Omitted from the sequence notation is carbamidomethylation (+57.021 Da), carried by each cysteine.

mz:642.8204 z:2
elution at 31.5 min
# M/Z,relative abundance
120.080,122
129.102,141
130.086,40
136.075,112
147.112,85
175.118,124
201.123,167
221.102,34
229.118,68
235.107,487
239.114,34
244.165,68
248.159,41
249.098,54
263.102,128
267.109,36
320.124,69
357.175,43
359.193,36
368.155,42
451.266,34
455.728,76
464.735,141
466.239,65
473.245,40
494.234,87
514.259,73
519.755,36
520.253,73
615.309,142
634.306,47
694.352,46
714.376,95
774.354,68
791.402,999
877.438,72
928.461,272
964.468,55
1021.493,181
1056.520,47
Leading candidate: DLQHPNEYIR (almost certain)
PTMs: none | Cleavages seen: 6 of 9 | Neutral mass: 1283.626 Da | Stretches of unproven order: D1-L2, N6-E7, Y8-I9
Fragment matches: 136.08 [immonium Y]; 175.12 [y(1)+]; 201.12 [a(2)+]; 229.12 [b(2)+]; 357.18 [b(3)+]; 451.27 [y(3)+]; 455.73 [y(7)-H2O++]; 464.74 [y(7)++]; 466.24 [a(4)+]; 494.23 [b(4)+]; 519.76 [y(8)-H2O++]; 520.25 [y(8)-NH3++]; 634.31 [precursor-NH3++]; 694.35 [y(5)+]; 791.40 [y(6)+]; 928.46 [y(7)+]; 1056.52 [y(8)+]

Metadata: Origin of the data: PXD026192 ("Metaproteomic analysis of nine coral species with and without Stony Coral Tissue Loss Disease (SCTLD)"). Protease for the digest: trypsin. Note that the instrument was Orbitrap Fusion Lumos.